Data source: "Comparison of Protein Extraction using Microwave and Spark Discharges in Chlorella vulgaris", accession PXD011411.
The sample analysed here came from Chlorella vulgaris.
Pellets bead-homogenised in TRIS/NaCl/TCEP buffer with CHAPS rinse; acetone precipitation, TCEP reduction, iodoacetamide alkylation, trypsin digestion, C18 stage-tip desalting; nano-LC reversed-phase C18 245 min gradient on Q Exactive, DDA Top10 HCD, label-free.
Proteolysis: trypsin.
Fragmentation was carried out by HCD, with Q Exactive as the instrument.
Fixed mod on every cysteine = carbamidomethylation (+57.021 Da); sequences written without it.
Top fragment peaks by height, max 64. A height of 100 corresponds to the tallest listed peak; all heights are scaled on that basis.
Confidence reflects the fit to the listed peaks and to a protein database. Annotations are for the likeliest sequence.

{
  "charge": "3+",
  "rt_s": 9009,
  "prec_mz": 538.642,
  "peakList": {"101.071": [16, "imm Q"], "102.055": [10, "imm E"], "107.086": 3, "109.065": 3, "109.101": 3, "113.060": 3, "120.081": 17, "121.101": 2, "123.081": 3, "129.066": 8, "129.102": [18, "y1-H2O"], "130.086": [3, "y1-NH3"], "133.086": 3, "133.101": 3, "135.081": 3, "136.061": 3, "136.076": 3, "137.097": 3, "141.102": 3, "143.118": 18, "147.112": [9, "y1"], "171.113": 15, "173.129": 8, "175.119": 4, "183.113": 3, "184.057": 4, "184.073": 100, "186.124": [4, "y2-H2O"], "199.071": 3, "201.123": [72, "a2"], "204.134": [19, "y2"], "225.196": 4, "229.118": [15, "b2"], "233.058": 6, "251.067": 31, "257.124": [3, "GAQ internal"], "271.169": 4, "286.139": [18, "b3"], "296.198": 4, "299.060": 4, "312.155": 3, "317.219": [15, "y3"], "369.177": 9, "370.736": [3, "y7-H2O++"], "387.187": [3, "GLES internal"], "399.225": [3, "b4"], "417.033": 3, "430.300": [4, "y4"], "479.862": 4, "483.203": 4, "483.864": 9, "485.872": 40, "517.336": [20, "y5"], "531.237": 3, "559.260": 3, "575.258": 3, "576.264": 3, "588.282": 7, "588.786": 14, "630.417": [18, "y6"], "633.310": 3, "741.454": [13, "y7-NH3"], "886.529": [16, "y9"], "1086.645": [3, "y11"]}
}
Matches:
- DLGLESIGAQLSLLGK | confident
Modified residues: none; Chemical formula: C71H124N18O24; Backbone bonds with an ion: 11 of 15; Species: Chlorella vulgaris; Measured neutral mass: 1612.904 Da; Order not shown by the fragments: D1-L2, S6-I7, G8-Q10